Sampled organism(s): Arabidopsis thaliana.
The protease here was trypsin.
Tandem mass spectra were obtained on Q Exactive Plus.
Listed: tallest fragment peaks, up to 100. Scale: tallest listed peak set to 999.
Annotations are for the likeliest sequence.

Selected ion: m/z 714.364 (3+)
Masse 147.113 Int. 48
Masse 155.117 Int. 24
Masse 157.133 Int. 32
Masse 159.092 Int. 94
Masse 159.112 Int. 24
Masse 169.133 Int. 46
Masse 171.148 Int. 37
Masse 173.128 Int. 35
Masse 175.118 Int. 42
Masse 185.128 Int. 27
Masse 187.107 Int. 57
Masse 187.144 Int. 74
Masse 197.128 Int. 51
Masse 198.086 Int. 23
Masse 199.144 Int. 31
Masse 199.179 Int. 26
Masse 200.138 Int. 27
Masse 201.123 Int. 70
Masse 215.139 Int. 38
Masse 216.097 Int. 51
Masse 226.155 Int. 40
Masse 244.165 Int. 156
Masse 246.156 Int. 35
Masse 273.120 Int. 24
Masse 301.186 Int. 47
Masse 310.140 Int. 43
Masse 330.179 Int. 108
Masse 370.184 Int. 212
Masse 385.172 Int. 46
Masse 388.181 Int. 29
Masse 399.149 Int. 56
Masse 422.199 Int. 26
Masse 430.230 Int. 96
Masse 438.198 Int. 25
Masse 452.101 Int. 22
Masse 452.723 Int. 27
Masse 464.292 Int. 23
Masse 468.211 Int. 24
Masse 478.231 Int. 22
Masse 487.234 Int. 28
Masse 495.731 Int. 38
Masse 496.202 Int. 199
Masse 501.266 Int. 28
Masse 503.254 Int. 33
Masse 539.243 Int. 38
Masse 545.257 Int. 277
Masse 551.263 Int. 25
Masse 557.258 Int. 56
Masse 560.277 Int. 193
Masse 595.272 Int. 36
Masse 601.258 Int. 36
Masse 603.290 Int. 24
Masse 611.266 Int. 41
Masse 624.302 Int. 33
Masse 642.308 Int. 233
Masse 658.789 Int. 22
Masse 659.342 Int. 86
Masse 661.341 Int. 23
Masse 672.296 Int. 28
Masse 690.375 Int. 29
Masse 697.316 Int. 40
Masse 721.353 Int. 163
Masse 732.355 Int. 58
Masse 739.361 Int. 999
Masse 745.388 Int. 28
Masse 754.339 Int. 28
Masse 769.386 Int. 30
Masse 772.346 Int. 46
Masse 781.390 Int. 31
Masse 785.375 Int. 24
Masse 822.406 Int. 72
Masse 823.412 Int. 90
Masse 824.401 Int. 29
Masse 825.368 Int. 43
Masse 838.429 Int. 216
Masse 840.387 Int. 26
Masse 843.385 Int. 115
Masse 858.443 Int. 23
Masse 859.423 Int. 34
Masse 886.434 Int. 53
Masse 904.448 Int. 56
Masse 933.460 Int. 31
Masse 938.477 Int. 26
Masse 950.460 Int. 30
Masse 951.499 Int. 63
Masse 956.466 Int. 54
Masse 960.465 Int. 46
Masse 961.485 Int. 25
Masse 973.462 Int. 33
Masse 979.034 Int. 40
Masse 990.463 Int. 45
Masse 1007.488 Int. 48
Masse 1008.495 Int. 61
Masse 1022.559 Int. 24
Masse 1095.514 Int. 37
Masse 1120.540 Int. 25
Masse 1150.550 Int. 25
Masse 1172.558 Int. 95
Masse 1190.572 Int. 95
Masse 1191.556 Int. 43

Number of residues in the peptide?
Peptide length = 21 residues.

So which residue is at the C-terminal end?
Lysine, written K.

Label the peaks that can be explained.
y1 (147.113), int AI-CO (157.133), int VP-CO (169.133), a2 (173.128), int AI (185.128), y3^2+ (187.107), int VP (197.128), int SQ-H2O (198.086), b2 (201.123), int SQ (216.097), y2-H2O (226.155), y2 (244.165), int PPN[Deamidated] (310.140), b3-H2O (330.179), y7^2+ (370.184), int PSAE (385.172), int ATSQ (388.181), int PN[Deamidated]GE (399.149), y4 (430.230), int PPN[Deamidated]GE (496.202), y5 (545.257), int PSAEAT (557.258), y6-H2O (624.302), y6 (642.308), y13-NH3^2+ (661.341), y7-H2O (721.353), b7 (732.355), y7 (739.361), b8-H2O (785.375), y8 (838.429), b9-H2O (886.434), b9 (904.448), b10-H2O (973.462), y10 (1022.559), b12-H2O (1172.558), b12 (1190.572)

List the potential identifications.
LSFPSAEATSQAIVPPN[Deamidated]GEPK [secure]

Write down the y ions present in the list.
y1, y2, y3, y4, y5, y6, y7, y8 and y10.

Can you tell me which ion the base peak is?
For m/z 739.361, the assignment is y7: the last 7 residues (PPNGEPK), charge 1+.

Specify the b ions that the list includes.
b2, b7, b9 and b12.

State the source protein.
Enhancer of mRNA-decapping protein 4 (VCS, Q9LTT8), residues 616 to 636; number of other genes with the same peptide: 2.